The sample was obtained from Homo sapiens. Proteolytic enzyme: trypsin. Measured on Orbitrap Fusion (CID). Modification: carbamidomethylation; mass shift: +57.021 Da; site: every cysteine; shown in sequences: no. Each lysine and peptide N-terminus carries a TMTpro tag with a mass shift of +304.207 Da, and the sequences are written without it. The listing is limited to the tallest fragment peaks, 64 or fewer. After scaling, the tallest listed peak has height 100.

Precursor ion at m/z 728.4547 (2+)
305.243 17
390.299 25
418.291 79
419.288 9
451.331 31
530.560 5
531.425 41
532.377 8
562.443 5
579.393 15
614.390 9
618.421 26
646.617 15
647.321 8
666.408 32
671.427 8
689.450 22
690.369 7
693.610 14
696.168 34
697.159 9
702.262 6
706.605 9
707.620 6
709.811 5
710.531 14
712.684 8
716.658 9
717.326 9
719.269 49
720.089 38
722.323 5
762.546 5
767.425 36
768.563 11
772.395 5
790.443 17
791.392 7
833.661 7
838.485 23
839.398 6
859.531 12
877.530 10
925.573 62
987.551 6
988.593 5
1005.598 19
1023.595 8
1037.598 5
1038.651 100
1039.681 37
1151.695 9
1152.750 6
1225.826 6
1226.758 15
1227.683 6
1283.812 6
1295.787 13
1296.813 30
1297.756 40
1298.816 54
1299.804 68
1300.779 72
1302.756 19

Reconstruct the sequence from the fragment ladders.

With a charge of 2+, the precursor at m/z 728.4547 amounts to 1454.895 Da as a neutral molecule.

y series, read from the C-terminus, starting from water plus a proton (19.018):
y1 451.331: +432.313 = K(+304.21)
y2 579.393: +128.062 = Q
y3 666.408: +87.015 = S
y5 838.485: +172.077 = tentatively A + T, order unknown
What is left from the last y ion to MH+: 617.42 = an unresolved gap

b ladder from the N-terminus, baseline proton = 1.007:
b1 418.291: +417.284 = L/I with the terminal +304.21
b3 618.421: +200.130 = tentatively L/I + S, or T + V, order unknown
b4 689.450: +71.029 = A
b6 877.530: +188.080 = tentatively G + M, or S + T, order unknown
b7 1005.598: +128.068 = Q
Step from the last b ion to MH+ less water: 432.29 = K(+304.21)

Across the two ladders, b 689.450 to the complement of y 666.408: 101.05 = T

So far the sequence reads L[200.130]ATSQK, with masses in place of the unread parts. Each L may be isoleucine.

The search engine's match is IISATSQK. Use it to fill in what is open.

- IS: calculated 200.116, observed 200.130
Its calculated mass is 1454.895 Da, and the precursor gives 1454.895.

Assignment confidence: secure, 99%
Fragment matches:
a1	390.299
b1	418.291
b1 isotope	419.288
y1	451.331
y2	579.393
b3	618.421
y3	666.408
b4-H2O	671.427
b4	689.450
y5	838.485
b6-H2O	859.531
b6	877.530
b7-H2O	987.551
b7-NH3	988.593
b7	1005.598
y7	1038.651